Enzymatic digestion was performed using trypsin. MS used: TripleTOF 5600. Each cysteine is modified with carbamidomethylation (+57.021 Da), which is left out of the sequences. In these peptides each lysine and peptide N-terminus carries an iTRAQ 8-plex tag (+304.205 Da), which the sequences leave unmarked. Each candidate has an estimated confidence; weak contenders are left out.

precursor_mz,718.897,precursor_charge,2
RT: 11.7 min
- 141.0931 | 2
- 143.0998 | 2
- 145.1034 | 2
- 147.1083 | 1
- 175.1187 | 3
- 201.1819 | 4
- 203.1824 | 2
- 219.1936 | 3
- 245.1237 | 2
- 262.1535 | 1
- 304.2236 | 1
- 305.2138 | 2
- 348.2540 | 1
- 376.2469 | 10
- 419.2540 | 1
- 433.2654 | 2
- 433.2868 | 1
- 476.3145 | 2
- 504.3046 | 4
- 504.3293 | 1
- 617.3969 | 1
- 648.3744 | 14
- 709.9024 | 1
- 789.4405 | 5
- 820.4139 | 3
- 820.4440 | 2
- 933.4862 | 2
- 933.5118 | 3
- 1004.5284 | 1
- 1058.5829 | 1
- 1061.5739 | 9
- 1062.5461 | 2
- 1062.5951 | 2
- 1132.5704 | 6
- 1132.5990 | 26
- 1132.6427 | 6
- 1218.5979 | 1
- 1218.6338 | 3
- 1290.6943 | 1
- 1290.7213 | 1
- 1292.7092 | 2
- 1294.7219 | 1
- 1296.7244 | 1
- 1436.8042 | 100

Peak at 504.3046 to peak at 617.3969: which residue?
The separation is 113.0923, consistent with leucine or isoleucine (L/I) at residue mass 113.0841.

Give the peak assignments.
175.12  y1 +R
262.15  y2 +S
648.37  y6
820.41  y8 +GD
933.51  y9 +L
1004.53  y10 +A
1061.57  y11 +G
376.25  b1 +A
433.27  b2 +G
504.30  b3 +A
617.40  b4 +L
789.44  b6 +GD
245.12  y2-NH3
1058.58  b9-H2O
348.25  a1
476.31  a3
709.90  parent-H2O^2+
1436.80  parent
305.21  intact tag

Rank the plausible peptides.
AGALGDSVTVSR - confident, 99%

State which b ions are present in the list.
b1, b2, b3, b4 and b6.

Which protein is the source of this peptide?
60S ribosomal protein (Ahy_A06g027370, A0A444YJU5), residues 50 to 61.

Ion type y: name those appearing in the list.
y1, y2, y6, y8, y9, y10 and y11.